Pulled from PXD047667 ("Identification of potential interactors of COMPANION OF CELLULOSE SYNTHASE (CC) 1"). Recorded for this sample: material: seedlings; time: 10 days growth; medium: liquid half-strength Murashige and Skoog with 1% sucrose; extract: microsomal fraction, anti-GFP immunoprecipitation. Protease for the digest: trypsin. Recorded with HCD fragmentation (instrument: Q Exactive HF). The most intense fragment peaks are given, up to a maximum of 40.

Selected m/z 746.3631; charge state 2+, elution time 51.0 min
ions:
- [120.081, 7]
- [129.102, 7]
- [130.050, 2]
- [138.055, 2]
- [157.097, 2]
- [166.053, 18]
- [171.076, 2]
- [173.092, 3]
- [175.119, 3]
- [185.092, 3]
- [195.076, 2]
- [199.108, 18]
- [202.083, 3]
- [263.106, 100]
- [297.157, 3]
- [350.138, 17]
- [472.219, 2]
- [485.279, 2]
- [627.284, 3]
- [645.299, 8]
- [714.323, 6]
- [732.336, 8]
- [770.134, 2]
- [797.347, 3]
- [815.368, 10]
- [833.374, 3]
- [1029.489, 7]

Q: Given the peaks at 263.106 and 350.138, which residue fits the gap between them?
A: For a gap of 87.032, the match is serine (S), with residue mass 87.032.

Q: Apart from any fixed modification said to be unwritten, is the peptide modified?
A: Yes. To be listed: oxidation on M14.

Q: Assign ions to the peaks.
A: y2 at 263.106, y1 at 166.053, y2-CH4SO at 199.108, y3 at 350.138, b8-H2O at 815.368, b6 at 645.299, b7 at 732.336, b10 at 1029.489, F immonium at 120.081, b7-H2O at 714.323, b2 at 173.092, internal-SP at 185.092, b8 at 833.374, b6-H2O at 627.284, internal-SP-CO at 157.097

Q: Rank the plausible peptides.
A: TATSFHSTPVLSPM(ox) [confident, 99%]

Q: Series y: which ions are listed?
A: y1, y2 and y3.

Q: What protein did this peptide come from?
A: Late embryogenesis abundant protein LEA-2 subgroup domain-containing protein (C24_LOCUS3711, A0A5S9WPI9), residues 41 to 54; the same sequence is also encoded elsewhere (other genes: 2).